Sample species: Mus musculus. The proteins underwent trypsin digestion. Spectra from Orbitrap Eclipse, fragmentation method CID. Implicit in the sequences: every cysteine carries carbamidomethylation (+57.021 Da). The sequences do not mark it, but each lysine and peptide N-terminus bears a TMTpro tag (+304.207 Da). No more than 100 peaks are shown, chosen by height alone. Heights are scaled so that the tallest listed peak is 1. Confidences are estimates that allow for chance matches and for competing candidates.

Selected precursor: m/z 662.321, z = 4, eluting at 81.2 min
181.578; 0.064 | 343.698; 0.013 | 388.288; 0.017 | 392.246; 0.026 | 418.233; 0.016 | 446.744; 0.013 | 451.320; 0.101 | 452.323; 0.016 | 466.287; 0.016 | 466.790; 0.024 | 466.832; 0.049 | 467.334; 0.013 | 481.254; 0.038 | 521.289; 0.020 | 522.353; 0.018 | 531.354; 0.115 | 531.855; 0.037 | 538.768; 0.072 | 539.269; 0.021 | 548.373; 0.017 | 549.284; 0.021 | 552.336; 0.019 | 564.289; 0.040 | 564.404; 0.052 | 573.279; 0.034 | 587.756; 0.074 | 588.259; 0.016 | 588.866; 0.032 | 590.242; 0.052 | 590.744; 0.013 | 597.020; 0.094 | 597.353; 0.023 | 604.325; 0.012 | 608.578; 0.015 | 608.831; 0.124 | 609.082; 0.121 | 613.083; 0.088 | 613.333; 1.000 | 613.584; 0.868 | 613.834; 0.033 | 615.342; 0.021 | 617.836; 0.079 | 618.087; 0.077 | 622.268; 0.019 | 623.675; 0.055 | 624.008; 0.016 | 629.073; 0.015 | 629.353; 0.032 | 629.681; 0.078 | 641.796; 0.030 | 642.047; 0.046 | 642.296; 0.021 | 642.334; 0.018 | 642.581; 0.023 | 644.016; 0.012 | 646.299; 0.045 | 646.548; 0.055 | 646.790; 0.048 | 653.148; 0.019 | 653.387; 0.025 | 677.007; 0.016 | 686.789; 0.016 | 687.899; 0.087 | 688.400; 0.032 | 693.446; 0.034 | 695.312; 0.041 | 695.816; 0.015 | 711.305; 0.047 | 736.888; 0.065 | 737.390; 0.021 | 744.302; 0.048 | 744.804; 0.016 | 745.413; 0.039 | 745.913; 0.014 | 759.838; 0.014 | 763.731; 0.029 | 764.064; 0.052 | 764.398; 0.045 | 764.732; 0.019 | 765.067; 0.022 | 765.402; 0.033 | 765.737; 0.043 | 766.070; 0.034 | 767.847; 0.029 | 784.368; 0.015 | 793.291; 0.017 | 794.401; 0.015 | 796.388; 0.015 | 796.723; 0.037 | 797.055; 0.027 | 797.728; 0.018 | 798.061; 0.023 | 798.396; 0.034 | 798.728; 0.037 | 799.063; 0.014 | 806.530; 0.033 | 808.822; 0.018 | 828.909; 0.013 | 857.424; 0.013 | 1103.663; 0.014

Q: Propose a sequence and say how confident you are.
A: SESARGS(+79.97)DS(+79.97)EDEVLRLK
Match probability: 98%
Other possibilities: none

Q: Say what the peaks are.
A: 451.32 = y_1+; 564.40 = y_2+; 466.83 = y_5++; 531.35 = y_6++; 588.87 = y_7++; 653.39 = y_8++; 736.89 = y_9++; 794.40 = y_10++; 392.25 = b_1+; 521.29 = b_2+; 418.23 = b_5++; 446.74 = b_6++; 587.76 = b_8++; 793.29 = b_11++; 522.35 = y_6-H2O++; 687.90 = y_9-H3PO4++; 745.41 = y_10-H3PO4++; 828.91 = y_11-H3PO4++; 857.42 = y_12-H3PO4++; 481.25 = b_7-H3PO4++; 538.77 = b_8-H3PO4++; 622.27 = b_9-H3PO4++; 686.79 = b_10-H3PO4++; 744.30 = b_11-H3PO4++; 808.82 = b_12-H3PO4++; 452.32 = y_1+ isotope; 467.33 = y_5++ isotope; 531.86 = y_6++ isotope; 539.27 = b_8-H3PO4++ isotope; 588.26 = b_8++ isotope; 688.40 = y_9-H3PO4++ isotope; 737.39 = y_9++ isotope; 744.80 = b_11-H3PO4++ isotope; 745.91 = y_10-H3PO4++ isotope